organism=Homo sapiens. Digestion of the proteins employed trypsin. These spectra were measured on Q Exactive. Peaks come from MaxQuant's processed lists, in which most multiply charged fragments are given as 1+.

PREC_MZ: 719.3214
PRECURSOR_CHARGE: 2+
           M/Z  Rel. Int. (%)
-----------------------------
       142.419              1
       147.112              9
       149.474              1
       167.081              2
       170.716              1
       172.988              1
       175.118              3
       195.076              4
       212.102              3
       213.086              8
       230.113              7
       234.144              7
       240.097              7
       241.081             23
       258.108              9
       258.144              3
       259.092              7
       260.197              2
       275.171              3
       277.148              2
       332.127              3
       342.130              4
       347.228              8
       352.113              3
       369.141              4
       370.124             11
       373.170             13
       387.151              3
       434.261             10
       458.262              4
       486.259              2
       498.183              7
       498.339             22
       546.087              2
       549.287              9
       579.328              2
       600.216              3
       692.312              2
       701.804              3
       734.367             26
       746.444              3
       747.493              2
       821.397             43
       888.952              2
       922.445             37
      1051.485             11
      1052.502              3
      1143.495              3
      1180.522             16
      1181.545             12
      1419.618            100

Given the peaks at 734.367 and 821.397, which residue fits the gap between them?
gap=87.030; residue=serine (S); residue mass=87.032

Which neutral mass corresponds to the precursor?
The expression (m/z − 1.00728) × 2 evaluates to 1436.628 Da.

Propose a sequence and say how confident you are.
QEEETSGQDSSLK, probability 0.99

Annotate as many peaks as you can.
y1: 147.112
a2: 230.113
b2-H2O: 240.097
b2-NH3: 241.081
b2: 258.108
internal-EE: 259.092
y2: 260.197
y3: 347.228
b3-H2O: 369.141
b3-NH3: 370.124
b3: 387.151
y4: 434.261
b4-H2O: 498.183
y5: 549.287
b5-NH3: 600.216
y7: 734.367
y8: 821.397
y9: 922.445
y10: 1051.485
y11: 1180.522